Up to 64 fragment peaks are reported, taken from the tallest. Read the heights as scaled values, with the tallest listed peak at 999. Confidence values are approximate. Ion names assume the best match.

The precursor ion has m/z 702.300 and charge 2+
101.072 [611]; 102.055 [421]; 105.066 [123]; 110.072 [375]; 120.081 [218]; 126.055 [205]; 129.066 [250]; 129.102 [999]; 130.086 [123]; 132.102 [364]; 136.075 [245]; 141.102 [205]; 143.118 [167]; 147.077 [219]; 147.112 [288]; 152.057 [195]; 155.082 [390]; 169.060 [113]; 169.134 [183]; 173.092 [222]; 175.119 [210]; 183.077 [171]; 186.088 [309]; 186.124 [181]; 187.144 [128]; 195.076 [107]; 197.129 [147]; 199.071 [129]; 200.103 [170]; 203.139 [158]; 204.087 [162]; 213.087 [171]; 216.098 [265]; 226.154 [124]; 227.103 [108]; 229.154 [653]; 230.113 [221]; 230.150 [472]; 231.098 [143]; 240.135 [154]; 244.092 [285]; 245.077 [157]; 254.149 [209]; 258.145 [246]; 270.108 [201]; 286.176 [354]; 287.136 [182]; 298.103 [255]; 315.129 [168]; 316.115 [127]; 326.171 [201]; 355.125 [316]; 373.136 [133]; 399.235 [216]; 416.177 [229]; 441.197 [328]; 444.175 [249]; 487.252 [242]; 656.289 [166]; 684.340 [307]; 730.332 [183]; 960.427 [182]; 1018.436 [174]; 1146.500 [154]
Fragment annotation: [(960.427, "y9"), (245.077, "b2 +ED"), (316.115, "b3 +A"), (373.136, "b4 +G"), (444.175, "b5 +A"), (230.113, "y2-H2O"), (231.098, "y2-NH3"), (287.136, "y3-H2O"), (416.177, "y4-NH3"), (298.103, "b3-H2O"), (355.125, "b4-H2O"), (102.055, "a1"), (101.072, "immonium Q")]
Possible sequences: {"EDAGAPVEDSQGQT": "80%", "something else": "20%"}
Precursor neutral mass: 1402.585 Da

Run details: Sample: Mus musculus. The sample: strain: NOD; material: pancreatic islets. Proteins were digested with trypsin. Instrument = timsTOF. The software merged each recognised isotope cluster into one peak at charge 1.